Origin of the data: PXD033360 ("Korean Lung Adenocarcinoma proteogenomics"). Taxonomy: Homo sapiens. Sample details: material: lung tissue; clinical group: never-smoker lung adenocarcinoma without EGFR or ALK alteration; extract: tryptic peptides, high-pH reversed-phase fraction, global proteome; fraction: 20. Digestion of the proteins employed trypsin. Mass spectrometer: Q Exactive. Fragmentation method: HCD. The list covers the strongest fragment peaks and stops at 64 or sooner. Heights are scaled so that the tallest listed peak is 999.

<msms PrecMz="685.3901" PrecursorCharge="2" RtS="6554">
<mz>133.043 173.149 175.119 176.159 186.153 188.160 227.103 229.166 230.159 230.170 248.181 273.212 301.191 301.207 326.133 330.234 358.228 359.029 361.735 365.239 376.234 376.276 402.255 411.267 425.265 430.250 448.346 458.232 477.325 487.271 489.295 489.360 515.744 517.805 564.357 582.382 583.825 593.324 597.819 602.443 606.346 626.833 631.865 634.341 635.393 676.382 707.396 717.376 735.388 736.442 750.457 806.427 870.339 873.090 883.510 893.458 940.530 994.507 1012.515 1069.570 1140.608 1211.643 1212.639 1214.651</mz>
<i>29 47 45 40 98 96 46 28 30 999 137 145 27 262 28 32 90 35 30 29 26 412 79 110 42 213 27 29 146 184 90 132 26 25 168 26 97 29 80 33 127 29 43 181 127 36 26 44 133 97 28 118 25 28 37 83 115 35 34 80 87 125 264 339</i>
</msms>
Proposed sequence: (+229.16)-AEGFTASTK(+229.16), 0.99
Modified residues: a TMT 6/10/11-plex tag on the N-terminus and a TMT 6/10/11-plex tag on K9 | Theoretical neutral mass: 1368.7655 Da | Precursor mass error: +0.1 ppm | Explained intensity: 59% | Bonds covered: 8 of 8 | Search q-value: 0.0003 | Source protein: Inactive carboxypeptidase-like protein X2 (CPXM2, Q8N436) | Organism: Homo sapiens | Precursor neutral mass: 1368.766 Da | Order taken from the database: none
Marked peaks:
* 230.170 = cleaved tag
* 376.276 = y1
* 301.207 = b1
* 430.250 = b2
* 487.271 = b3
* 634.341 = b4
* 564.357 = y3
* 477.325 = y2
* 273.212 = a1
* 735.388 = b5
* 606.346 = a4
* 635.393 = y4
* 806.427 = b6
* 940.530 = y7
* 736.442 = y5
* 893.458 = b7
* 1069.570 = y8
* 402.255 = a2
* 717.376 = b5-H2O
* 883.510 = y6
* 676.382 = p-H2O 2+
* 994.507 = b8
* 707.396 = a5